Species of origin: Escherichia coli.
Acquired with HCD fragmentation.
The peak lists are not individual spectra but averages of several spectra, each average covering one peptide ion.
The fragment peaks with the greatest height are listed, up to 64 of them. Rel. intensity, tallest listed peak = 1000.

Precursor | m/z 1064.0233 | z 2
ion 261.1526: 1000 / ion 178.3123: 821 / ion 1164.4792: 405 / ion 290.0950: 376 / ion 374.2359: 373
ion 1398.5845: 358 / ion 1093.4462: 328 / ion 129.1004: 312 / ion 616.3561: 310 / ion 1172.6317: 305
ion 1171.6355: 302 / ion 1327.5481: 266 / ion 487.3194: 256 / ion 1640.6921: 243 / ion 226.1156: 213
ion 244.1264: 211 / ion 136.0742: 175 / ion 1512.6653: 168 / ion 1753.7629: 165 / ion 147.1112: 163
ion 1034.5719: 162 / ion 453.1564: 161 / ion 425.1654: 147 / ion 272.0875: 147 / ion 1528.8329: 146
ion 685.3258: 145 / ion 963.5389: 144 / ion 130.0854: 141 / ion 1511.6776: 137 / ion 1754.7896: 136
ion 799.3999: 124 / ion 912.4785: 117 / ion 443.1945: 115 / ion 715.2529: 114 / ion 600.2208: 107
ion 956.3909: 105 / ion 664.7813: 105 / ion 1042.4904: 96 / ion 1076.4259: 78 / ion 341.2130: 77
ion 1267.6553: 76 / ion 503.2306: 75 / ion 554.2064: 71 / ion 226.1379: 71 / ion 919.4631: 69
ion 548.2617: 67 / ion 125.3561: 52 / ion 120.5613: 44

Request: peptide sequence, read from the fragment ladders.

The precursor has m/z 1064.0233 and charge 2+, which gives a neutral mass of 2126.032 Da.

y series, C-terminal residue first, counted from water plus a proton (19.018):
y1 147.1112: +128.0934 = K
y2 261.1526: +114.0414 = N
y3 374.2359: +113.0833 = L/I
y4 487.3194: +113.0835 = L/I
y5 616.3561: +129.0367 = E
y 963.5389: +347.1828 = unidentified residues
y 1034.5719: +71.0330 = A
y 1171.6355: +137.0636 = H
From the final y ion to the full peptide (MH+): 955.40 = unidentified residues

b fragments, read from the N-terminus, starting with one proton (1.007):
b 290.0950: +289.0877 = a gap that could be C + W
b 453.1564: +163.0614 = Y
b 600.2208: +147.0644 = F
b 715.2529: +115.0321 = D
b 956.3909: +241.1380 = a gap that could be L/I + Q
b 1093.4462: +137.0553 = H
b 1164.4792: +71.0330 = A
b 1327.5481: +163.0689 = Y
b 1398.5845: +71.0364 = A
b 1511.6776: +113.0931 = L/I

Reading, N- to C-terminus: [gap 289.0877]YFD[gap 241.1380]HAYALELLNK (unresolved stretches are given as masses). L = Leu or Ile.

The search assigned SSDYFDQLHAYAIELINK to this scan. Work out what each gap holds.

The gap of 289.0877 is SSD, calculated 289.091.
The gap of 241.1380 is QL, calculated 241.143.
Whole peptide: calculated 2126.032 Da, measured 2126.032.

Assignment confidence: 99%
Assigned peaks: 147.1112 y1; 261.1526 y2; 374.2359 y3; 487.3194 y4; 616.3561 y5; 963.5389 y8; 1034.5719 y9; 1171.6355 y10; 919.4631 y15²⁺; 290.0950 b3; 453.1564 b4; 600.2208 b5; 715.2529 b6; 956.3909 b8; 1093.4462 b9; 1164.4792 b10; 1327.5481 b11; 1398.5845 b12; 1511.6776 b13; 1640.6921 b14; 1753.7629 b15; 129.1004 y1-H2O; 130.0854 y1-NH3; 244.1264 y2-NH3; 272.0875 b3-H2O; 1076.4259 b9-NH3; 425.1654 a4; 341.2130 internal-LIN; 443.1945 internal-HAYA; 136.0742 imm Y; 1172.6317 y10 13C; 1512.6653 b13 13C; 1754.7896 b15 13C